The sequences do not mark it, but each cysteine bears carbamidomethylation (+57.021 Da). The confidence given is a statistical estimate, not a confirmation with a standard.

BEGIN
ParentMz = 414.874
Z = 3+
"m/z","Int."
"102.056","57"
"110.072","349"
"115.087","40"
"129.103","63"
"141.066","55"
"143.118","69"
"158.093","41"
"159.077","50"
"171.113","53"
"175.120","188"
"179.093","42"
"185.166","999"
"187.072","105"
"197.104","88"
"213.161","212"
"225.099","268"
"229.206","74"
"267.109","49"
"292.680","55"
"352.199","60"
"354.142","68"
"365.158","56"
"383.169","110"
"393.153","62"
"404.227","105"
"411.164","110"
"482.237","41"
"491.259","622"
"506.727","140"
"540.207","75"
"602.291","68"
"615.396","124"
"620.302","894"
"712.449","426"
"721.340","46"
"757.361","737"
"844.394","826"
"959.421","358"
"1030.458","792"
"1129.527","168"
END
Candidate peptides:
1. LVADSHESTQR (99%)
Mods: none | Elemental formula: C50H83N17O20 | Monoisotopic mass: 1241.6000 Da | Explained intensity: 85% | Cleavages seen: 9 of 10 | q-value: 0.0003 | Protein match: Proteasome activator complex subunit 4 (Psme4, Q5SSW2) | Organism: Mus musculus
Matched peaks:
102.056  E immonium
110.072  H immonium
143.118  int(VA-CO)
158.093  y1-NH3
159.077  int(AD-CO)
171.113  int(VA)
175.120  y1
185.166  a2
187.072  int(AD)
197.104  int(SH-CO)
213.161  b2
225.099  int(SH)
267.109  int(HE)
354.142  int(SHE)
404.227  y3
411.164  int(ADSH)
491.259  y4
506.727  y9-H2O²⁺
602.291  y5-H2O
620.302  y5
757.361  y6
844.394  y7
959.421  y8
1030.458  y9
1129.527  y10

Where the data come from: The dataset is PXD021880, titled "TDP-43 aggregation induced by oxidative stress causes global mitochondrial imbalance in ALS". This one is from Mus musculus. Proteolysis was carried out with trypsin. For these measurements the instrument was Q Exactive HF. Peaks come from MaxQuant's processed lists, in which most multiply charged fragments are given as 1+.